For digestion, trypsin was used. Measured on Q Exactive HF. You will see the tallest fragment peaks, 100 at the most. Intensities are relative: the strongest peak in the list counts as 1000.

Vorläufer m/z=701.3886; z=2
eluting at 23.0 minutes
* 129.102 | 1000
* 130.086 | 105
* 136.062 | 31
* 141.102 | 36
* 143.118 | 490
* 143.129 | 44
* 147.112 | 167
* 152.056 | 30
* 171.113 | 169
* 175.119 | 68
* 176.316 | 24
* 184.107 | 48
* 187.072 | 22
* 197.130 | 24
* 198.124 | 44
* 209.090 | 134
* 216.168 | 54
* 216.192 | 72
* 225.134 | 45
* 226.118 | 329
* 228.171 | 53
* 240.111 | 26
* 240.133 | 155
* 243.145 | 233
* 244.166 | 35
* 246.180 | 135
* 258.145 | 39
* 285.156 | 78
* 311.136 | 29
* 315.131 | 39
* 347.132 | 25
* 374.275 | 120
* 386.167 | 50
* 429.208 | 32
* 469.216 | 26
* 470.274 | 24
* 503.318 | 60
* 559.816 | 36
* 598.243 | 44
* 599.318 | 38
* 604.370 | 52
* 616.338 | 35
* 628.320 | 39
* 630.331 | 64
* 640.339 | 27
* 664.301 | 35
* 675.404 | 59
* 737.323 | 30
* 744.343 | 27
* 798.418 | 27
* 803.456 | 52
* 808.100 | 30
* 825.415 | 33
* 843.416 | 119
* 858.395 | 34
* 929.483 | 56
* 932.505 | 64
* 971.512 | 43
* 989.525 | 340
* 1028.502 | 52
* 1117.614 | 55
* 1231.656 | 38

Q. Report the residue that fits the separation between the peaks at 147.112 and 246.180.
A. Taking the difference yields 99.068, in agreement with valine (V), residue mass 99.068.

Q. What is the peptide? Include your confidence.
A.
1. GINKGEQATEKVK (almost certain)

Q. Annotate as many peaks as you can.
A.
m/z 129.102: y1-H2O
m/z 130.086: y1-NH3
m/z 143.118: a2
m/z 147.112: y1
m/z 171.113: b2
m/z 228.171: y2-H2O
m/z 246.180: y2
m/z 285.156: b3
m/z 315.131: int. GEQ
m/z 374.275: y3
m/z 386.167: int. GEQA
m/z 429.208: int. NKGE
m/z 470.274: b5
m/z 503.318: y4
m/z 599.318: b6
m/z 604.370: y5
m/z 616.338: y11^2
m/z 675.404: y6
m/z 798.418: b8
m/z 803.456: y7
m/z 932.505: y8
m/z 971.512: y9-H2O
m/z 989.525: y9
m/z 1028.502: b10
m/z 1117.614: y10
m/z 1231.656: y11

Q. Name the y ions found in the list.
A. y1, y2, y3, y4, y5, y6, y7, y8, y9, y10 and y11.